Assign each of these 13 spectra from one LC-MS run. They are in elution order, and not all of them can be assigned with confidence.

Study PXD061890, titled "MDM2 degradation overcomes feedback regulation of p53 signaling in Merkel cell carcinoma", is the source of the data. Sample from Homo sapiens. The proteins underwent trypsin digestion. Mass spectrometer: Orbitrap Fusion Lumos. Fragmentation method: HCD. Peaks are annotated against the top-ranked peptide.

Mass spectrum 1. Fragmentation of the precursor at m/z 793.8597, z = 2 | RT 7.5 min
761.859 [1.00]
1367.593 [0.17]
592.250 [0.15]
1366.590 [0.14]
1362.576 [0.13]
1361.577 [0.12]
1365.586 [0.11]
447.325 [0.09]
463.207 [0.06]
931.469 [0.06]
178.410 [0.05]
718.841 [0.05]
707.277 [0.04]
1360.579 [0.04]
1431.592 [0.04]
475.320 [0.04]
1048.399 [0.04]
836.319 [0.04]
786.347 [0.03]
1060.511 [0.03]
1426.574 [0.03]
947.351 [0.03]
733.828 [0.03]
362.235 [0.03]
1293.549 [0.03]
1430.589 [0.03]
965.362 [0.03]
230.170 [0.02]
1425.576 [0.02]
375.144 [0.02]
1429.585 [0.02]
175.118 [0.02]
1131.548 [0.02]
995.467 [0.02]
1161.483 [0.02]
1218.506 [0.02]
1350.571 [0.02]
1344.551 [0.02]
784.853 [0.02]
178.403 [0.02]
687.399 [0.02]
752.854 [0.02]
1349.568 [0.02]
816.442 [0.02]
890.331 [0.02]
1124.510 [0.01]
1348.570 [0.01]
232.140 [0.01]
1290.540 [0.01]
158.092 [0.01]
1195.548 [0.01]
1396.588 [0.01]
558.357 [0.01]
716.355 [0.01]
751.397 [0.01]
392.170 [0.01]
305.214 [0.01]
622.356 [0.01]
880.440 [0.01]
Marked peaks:
* 175.118 = y1 +R
* 232.140 = y2 +G
* 392.170 = y3 +C(+57.02)
* 463.207 = y4 +A
* 592.250 = y5 +E
* 707.277 = y6 +D
* 836.319 = y7 +E
* 965.362 = y8 +E
* 362.235 = b1 +(+304.21)-G
* 475.320 = b2 +I
* 622.356 = b3 +M(+15.99)
* 751.397 = b4 +E
* 880.440 = b5 +E
* 995.467 = b6 +D
* 1124.510 = b7 +E
* 1195.548 = b8 +A
* 158.092 = y1-17
* 375.144 = y3-17
* 947.351 = y8-18
* 1048.399 = y9-64
* 1161.483 = y10-64
* 558.357 = b3-64
* 687.399 = b4-64
* 816.442 = b5-64
* 931.469 = b6-64
* 1060.511 = b7-64
* 1131.548 = b8-64
* 447.325 = a2
* 761.859 = p-64^2
* 784.853 = p-18^2
* 305.214 = tag ion
Best match: (+304.21)-GIM(+15.99)EEDEAC(+57.02)GR
Match confidence: very strong, 99%
Modifications: a TMTpro tag on the N-terminus, oxidation on M3 and carbamidomethylation on C9
Mass error: +0.7 ppm

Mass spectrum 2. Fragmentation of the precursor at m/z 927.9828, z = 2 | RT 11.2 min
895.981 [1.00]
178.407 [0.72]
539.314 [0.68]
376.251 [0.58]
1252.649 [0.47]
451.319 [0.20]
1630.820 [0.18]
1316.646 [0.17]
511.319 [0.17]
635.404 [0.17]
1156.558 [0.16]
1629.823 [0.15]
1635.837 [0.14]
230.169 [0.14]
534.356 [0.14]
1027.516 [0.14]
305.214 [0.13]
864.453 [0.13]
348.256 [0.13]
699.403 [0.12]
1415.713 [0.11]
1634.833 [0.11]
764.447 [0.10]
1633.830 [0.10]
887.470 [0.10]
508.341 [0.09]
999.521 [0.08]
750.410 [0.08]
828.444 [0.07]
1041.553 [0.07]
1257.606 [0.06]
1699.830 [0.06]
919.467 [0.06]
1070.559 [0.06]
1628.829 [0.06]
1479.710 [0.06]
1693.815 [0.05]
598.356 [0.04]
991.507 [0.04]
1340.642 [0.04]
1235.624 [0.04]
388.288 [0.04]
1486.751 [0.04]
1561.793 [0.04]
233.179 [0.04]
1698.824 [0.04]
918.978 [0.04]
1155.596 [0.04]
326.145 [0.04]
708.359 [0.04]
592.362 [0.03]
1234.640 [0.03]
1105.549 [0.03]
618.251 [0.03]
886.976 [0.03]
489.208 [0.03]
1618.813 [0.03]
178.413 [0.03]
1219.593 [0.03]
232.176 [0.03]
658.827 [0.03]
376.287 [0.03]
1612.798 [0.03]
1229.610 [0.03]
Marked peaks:
* 451.319 = y1 +K(+304.21)
* 598.356 = y2 +M(+15.99)
* 699.403 = y3 +T
* 828.444 = y4 +E
* 991.507 = y5 +Y
* 1105.549 = y6 +N
* 1219.593 = y7 +N
* 1316.646 = y8 +P
* 658.827 = y8^2
* 1479.710 = y9 +Y
* 376.251 = b1 +(+304.21)-A
* 539.314 = b2 +Y
* 750.410 = b4 +PN
* 864.453 = b5 +N
* 1027.516 = b6 +Y
* 1156.558 = b7 +E
* 1257.606 = b8 +T
* 534.356 = y2-64
* 635.404 = y3-64
* 764.447 = y4-64
* 1041.553 = y6-64
* 1155.596 = y7-64
* 1252.649 = y8-64
* 1415.713 = y9-64
* 1340.642 = b9-64
* 348.256 = a1
* 511.319 = a2
* 999.521 = a6
* 1229.610 = a8
* 895.981 = p-64^2
* 918.978 = p-18^2
* 919.467 = p-17^2
* 326.145 = internal PNN
* 489.208 = internal YPNN
* 618.251 = internal PNNYE
* 305.214 = tag ion
Best match: (+304.21)-AYPNNYETM(+15.99)K(+304.21)
Match confidence: very strong, 99%
Modifications: a TMTpro tag on the N-terminus, oxidation on M9 and a TMTpro tag on K10
Mass error: +1.7 ppm

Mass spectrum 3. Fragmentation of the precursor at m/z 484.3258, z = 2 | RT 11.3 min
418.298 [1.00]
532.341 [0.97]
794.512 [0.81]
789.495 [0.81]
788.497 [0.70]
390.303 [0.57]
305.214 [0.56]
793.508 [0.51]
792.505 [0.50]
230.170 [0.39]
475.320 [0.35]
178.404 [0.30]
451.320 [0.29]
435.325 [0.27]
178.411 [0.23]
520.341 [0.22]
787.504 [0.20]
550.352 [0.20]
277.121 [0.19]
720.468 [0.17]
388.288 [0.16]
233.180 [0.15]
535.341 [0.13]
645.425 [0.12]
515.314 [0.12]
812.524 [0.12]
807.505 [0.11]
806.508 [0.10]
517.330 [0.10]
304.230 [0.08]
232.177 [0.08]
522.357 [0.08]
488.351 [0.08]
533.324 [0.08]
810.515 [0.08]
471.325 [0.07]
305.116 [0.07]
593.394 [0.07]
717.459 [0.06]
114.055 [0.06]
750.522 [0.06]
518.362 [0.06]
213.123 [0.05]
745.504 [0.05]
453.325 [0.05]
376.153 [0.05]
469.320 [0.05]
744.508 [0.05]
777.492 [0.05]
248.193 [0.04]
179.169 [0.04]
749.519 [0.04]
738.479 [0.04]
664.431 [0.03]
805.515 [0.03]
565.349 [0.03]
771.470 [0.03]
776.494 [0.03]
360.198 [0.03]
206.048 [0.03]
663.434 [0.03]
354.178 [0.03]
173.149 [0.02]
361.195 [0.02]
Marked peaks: none
Best match: unidentified

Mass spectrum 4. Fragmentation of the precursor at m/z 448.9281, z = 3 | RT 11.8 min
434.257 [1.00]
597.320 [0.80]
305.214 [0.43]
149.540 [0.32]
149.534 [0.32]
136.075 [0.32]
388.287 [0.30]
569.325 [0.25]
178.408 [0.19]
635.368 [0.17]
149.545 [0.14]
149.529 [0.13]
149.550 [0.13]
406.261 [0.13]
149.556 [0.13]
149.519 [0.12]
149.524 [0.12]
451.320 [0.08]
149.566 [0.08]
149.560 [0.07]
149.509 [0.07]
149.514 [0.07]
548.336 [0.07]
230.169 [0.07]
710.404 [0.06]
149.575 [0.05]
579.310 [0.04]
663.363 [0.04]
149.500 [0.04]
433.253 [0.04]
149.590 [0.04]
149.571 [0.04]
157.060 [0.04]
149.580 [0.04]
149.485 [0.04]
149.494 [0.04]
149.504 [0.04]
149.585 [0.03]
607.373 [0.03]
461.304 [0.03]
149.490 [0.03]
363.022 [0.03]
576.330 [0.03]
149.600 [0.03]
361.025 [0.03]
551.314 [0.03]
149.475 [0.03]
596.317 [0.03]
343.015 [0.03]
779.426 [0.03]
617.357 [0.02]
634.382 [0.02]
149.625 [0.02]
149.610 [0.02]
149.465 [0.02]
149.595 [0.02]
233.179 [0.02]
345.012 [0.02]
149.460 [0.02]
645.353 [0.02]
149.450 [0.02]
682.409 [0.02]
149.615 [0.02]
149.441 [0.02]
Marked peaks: none
Best match: no peptide assigned

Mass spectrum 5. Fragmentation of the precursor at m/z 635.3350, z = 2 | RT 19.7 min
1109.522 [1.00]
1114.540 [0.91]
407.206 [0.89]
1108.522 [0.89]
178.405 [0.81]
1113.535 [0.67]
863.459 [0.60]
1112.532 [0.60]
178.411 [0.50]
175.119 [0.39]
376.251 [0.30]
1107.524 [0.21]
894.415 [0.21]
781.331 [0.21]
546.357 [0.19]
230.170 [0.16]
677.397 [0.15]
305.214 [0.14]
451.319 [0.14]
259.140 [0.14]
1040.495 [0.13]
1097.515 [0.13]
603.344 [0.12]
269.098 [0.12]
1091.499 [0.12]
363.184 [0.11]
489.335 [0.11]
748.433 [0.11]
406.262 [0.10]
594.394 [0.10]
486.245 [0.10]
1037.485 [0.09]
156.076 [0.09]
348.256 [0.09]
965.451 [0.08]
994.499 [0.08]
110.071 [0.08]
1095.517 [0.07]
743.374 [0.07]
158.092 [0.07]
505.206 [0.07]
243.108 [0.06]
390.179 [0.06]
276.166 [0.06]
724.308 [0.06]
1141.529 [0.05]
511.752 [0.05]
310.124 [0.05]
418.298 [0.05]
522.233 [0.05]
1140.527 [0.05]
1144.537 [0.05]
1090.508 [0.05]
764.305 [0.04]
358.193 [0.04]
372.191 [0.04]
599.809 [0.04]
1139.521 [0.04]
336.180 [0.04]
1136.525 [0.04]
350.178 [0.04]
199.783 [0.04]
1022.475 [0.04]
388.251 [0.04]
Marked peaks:
* 175.119 = y1 +R
* 276.166 = y2 +T
* 407.206 = y3 +M
* 522.233 = y4 +D
* 724.308 = y6 +MA
* 781.331 = y7 +G
* 894.415 = y8 +I
* 376.251 = b1 +(+304.21)-A
* 489.335 = b2 +I
* 546.357 = b3 +G
* 677.397 = b4 +M
* 748.433 = b5 +A
* 863.459 = b6 +D
* 994.499 = b7 +M
* 158.092 = y1-17
* 259.140 = y2-17
* 390.179 = y3-17
* 505.206 = y4-17
* 764.305 = y7-17
* 348.256 = a1
* 305.214 = tag ion
Best match: (+304.21)-AIGMADMTR
Match confidence: very strong, 99%
Modifications: a TMTpro tag on the N-terminus
Mass error: +1.0 ppm

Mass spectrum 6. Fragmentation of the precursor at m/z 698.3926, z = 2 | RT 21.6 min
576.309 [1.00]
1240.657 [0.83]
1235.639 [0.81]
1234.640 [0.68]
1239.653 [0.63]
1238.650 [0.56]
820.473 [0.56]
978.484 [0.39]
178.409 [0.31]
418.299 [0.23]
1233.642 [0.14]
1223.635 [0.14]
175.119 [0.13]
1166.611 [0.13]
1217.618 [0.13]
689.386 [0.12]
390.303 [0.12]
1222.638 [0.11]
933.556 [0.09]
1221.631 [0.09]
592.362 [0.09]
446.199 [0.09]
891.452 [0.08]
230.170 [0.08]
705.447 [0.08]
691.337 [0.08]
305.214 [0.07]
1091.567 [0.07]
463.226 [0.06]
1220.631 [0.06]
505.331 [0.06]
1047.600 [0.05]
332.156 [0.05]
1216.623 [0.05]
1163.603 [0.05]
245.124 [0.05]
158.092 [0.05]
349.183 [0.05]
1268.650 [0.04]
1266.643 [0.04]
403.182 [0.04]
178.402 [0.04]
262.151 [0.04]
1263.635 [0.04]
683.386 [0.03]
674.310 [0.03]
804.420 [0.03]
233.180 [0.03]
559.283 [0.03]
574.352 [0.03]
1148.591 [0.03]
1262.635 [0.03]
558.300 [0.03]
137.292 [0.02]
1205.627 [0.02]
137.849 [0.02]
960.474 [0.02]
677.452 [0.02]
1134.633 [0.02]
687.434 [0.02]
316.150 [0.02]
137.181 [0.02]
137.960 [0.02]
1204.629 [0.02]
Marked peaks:
* 175.119 = y1 +R
* 262.151 = y2 +S
* 349.183 = y3 +S
* 463.226 = y4 +N
* 576.309 = y5 +L
* 689.386 = y6 +I
* 820.473 = b4
* 933.556 = b5 +L
* 1047.600 = b6 +N
* 1134.633 = b7 +S
* 158.092 = y1-17
* 245.124 = y2-17
* 332.156 = y3-17
* 446.199 = y4-17
* 558.300 = y5-18
* 559.283 = y5-17
* 1204.629 = b8-17
* 305.214 = tag ion
* 1205.627 = b8-17 iso1
Best match: (+304.21)-QHHILNSSR
Match confidence: strong, 95%
Modifications: a TMTpro tag on the N-terminus
Mass error: +0.2 ppm

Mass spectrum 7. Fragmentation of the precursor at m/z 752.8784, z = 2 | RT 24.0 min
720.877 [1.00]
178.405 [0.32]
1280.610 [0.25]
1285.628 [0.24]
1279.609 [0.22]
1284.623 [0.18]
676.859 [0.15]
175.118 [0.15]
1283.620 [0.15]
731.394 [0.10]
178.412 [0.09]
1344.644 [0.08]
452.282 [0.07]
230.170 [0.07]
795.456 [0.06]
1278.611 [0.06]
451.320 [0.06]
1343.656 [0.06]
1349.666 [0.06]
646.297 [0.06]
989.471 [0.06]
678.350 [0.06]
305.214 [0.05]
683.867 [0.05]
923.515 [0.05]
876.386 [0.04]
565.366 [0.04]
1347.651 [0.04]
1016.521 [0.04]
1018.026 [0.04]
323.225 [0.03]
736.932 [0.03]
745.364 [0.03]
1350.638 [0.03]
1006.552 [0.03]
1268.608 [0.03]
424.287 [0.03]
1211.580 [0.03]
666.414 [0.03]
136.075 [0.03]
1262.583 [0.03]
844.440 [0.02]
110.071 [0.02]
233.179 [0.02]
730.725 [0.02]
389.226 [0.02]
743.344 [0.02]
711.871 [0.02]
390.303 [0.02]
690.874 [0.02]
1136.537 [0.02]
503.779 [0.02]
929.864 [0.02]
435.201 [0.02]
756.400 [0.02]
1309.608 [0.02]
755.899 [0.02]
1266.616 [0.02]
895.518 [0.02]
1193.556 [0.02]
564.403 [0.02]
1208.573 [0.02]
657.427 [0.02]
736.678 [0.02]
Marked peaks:
* 175.118 = y1 +R
* 435.201 = y3 +ME
* 452.282 = b1 +(+304.21)-F
* 565.366 = b2 +L
* 666.414 = b3 +T
* 795.456 = b4 +E
* 923.515 = b5 +Q
* 646.297 = y5-64
* 876.386 = y7-64
* 989.471 = y8-64
* 1006.552 = b6-64
* 424.287 = a1
* 895.518 = a5
* 720.877 = p-64^2
* 305.214 = tag ion
Best match: (+304.21)-FLTEQM(+15.99)MER
Match confidence: strong, 85%
Close rivals: something else [very weak, 15%]
Modifications: a TMTpro tag on the N-terminus and oxidation on M6
Mass error: +2.4 ppm

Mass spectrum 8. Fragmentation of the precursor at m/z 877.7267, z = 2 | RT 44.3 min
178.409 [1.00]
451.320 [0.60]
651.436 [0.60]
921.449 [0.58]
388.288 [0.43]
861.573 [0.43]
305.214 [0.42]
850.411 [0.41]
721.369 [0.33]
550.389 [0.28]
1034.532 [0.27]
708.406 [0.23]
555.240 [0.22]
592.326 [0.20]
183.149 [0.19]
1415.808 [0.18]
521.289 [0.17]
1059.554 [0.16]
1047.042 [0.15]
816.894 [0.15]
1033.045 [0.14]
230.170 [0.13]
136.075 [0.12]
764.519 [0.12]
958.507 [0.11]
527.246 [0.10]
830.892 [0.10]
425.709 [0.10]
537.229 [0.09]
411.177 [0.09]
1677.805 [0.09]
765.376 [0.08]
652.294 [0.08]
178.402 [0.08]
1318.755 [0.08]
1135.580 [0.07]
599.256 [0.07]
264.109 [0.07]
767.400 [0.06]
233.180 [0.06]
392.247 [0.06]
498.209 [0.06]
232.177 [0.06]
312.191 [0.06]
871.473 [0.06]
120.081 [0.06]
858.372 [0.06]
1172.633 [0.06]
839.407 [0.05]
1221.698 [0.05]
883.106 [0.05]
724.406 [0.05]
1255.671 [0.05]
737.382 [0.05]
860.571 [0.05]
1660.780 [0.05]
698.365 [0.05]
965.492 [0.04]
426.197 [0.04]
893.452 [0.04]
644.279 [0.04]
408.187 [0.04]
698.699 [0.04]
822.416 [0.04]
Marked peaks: none
Best match: unidentified

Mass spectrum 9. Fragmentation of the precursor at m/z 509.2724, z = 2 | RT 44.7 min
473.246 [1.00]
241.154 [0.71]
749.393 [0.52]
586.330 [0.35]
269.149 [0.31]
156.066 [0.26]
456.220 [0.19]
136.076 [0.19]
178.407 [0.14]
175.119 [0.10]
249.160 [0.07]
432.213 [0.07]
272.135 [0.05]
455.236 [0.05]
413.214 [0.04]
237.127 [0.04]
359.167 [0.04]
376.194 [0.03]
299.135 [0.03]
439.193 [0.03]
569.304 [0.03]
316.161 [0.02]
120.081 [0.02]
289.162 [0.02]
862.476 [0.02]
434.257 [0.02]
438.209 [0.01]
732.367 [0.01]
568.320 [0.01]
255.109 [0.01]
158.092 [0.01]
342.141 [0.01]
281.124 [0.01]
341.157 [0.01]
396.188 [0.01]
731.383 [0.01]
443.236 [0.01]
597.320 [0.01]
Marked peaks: none
Best match: no reliable match

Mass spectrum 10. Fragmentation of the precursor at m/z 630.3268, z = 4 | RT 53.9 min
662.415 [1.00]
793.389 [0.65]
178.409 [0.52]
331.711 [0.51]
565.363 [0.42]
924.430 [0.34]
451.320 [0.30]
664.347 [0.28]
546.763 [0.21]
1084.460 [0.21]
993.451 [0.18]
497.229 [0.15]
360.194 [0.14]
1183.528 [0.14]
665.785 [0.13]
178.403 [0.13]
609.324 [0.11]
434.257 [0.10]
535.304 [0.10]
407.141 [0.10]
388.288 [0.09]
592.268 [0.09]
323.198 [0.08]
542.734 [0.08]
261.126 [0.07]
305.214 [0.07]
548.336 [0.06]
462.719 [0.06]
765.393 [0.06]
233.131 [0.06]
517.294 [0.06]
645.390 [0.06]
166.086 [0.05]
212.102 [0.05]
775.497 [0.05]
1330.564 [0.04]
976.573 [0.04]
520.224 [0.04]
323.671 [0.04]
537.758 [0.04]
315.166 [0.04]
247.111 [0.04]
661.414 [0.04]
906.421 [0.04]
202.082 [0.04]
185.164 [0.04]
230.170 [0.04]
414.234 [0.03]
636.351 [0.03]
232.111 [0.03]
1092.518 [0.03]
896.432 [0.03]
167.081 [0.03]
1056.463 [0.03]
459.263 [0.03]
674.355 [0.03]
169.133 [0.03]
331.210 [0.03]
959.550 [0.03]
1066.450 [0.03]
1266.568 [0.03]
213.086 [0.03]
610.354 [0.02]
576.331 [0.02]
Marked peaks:
* 451.320 = y1 +K(+304.21)
* 565.363 = y2 +N
* 662.415 = y3 +P
* 331.711 = y3^2
* 775.497 = y4 +L
* 976.573 = y6 +SN
* 434.257 = b1 +(+304.21)-E
* 535.304 = b2 +T
* 664.347 = b3 +E
* 793.389 = b4 +E
* 924.430 = b5 +M
* 1084.460 = b6 +C(+57.02)
* 1183.528 = b7 +V
* 1330.564 = b8 +M(+15.99)
* 548.336 = y2-17
* 645.390 = y3-17
* 323.198 = y3-17^2
* 959.550 = y6-17
* 517.294 = b2-18
* 906.421 = b5-18
* 1066.450 = b6-18
* 1266.568 = b8-64
* 636.351 = a3
* 765.393 = a4
* 896.432 = a5
* 1056.463 = a6
* 202.082 = internal SN
* 212.102 = internal PN
* 233.131 = internal M(+15.99)L-28
* 247.111 = internal VM(+15.99)
* 261.126 = internal M(+15.99)L
* 315.166 = internal SNL
* 360.194 = internal VM(+15.99)L
* 407.141 = internal C(+57.02)VM(+15.99)
* 414.234 = internal LVSN
* 459.263 = internal VM(+15.99)LV
* 520.224 = internal C(+57.02)VM(+15.99)L
* 305.214 = tag ion
Best match: (+304.21)-ETEEMC(+57.02)VM(+15.99)LVSNLPNK(+304.21)
Match confidence: very strong, 99%
Modifications: a TMTpro tag on the N-terminus, carbamidomethylation on C6, oxidation on M8 and a TMTpro tag on K16
Mass error: +0.3 ppm

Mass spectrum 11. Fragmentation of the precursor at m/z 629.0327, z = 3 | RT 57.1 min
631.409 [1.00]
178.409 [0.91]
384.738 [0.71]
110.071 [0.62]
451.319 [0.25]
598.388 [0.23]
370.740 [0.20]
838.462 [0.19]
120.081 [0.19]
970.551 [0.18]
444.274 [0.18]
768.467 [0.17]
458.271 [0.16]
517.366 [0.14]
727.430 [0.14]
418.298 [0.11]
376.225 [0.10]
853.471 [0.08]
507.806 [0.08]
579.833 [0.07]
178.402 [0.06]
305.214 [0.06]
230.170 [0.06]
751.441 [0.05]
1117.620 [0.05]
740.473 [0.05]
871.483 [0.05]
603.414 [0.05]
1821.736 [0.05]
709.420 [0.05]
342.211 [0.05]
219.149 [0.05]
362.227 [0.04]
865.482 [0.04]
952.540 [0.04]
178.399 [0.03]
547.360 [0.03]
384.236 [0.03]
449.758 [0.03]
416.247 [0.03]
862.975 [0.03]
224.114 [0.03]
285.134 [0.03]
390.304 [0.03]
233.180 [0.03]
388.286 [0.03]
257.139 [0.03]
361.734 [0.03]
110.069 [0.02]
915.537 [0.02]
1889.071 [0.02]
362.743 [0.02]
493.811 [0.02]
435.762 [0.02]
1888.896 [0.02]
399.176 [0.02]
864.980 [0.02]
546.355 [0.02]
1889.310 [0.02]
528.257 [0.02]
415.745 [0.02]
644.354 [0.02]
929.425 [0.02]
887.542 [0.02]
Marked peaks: none
Best match: unassigned

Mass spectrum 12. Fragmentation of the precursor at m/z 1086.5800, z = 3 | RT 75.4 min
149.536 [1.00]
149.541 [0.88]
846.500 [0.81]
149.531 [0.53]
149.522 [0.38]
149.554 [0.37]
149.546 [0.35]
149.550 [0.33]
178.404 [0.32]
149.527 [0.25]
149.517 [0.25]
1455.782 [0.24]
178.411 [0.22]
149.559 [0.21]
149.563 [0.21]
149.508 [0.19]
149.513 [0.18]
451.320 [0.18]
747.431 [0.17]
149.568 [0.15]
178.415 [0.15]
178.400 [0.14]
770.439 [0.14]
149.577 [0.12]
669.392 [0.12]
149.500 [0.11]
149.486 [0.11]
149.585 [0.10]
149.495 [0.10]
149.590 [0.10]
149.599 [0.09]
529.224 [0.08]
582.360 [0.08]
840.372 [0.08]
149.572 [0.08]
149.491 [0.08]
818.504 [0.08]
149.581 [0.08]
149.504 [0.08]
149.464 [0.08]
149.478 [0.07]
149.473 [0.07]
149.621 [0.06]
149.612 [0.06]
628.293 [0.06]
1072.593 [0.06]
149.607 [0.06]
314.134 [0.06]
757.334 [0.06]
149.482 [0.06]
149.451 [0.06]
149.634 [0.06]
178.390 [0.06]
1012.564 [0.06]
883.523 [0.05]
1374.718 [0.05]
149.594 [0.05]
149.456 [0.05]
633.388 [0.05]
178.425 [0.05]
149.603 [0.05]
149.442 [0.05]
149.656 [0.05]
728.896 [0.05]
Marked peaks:
* 451.320 = y1 +K(+304.21)
* 582.360 = y2 +M
* 669.392 = y3 +S
* 770.439 = y4 +T
* 883.523 = y5 +I
* 1012.564 = y6 +E
* 1455.782 = y10
* 633.388 = b3 +(+304.21)-SIQ
* 747.431 = b4 +N
* 846.500 = b5 +V
* 1072.593 = b7 +PE
* 1374.718 = b11
* 818.504 = a5
Best match: (+304.21)-SIQNVPESSGAVETVPAFQEITSMK(+304.21)
Match confidence: very strong, 99%
Modifications: a TMTpro tag on the N-terminus and a TMTpro tag on K25
Mass error: +1.1 ppm

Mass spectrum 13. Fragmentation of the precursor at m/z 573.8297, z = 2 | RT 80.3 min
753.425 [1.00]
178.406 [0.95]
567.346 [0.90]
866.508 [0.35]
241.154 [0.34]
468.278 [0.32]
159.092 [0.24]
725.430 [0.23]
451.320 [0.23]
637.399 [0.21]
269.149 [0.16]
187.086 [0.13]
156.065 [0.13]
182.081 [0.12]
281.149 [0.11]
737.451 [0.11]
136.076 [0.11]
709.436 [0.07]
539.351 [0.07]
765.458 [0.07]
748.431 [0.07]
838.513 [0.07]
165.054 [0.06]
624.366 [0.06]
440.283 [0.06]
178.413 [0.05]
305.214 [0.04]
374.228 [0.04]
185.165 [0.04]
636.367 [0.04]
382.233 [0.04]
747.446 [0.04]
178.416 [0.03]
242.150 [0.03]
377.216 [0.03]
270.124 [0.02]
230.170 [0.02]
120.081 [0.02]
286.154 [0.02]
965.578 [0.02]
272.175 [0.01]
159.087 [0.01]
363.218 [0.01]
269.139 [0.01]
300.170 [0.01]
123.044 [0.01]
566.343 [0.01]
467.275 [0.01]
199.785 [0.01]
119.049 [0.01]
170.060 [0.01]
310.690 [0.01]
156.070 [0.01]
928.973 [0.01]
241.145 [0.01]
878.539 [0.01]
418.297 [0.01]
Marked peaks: none
Best match: unidentified